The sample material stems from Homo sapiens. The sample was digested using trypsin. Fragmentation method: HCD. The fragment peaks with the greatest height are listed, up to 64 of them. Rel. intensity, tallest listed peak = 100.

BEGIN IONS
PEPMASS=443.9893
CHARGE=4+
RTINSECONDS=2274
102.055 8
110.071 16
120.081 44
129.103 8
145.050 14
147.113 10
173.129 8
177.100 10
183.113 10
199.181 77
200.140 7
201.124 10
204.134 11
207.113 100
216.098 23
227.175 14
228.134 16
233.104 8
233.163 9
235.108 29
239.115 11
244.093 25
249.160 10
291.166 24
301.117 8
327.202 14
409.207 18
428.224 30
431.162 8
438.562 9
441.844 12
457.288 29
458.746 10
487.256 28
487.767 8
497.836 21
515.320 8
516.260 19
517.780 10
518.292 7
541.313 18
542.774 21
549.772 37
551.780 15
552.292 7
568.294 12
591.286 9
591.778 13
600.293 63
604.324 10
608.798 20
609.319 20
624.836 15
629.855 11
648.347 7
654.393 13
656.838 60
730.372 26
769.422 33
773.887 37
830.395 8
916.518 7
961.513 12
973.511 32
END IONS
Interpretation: LISFLTHEDIM[Oxidation]PRGK
Estimated confidence: 99%
Lower-ranked matches: none close
Formula: C79H129N21O23S
Mass error: -0.6 ppm
Cleavages seen: 9 of 14
From protein: Sterile alpha motif domain-containing protein 9 (SAMD9, Q5K651)
Location: 524-538
Taxon: Homo sapiens
Precursor neutral mass: 1771.928 Da
Stretches of unproven order: H7-I10, P12-R13
Peak annotations: y1 (147.113), y2 (204.134), y4 (457.288), y5 (604.324), y9²⁺ (549.772), y10²⁺ (600.293), y11²⁺ (656.838), y12²⁺ (730.372), y12³⁺ (487.256), y13²⁺ (773.887), y13³⁺ (516.260), b2 (227.175), y1-H2O (129.103), y10-CH4SO²⁺ (568.294), y10-H2O²⁺ (591.286), y10-NH3²⁺ (591.778), y11-CH4SO²⁺ (624.836), a2 (199.181), IS-CO internal (173.129), IS-H2O internal (183.113), IS internal (201.124), SF-CO internal (207.113), SF internal (235.108), TH internal (239.115), imm(E) (102.055), imm(H) (110.071), imm(F) (120.081)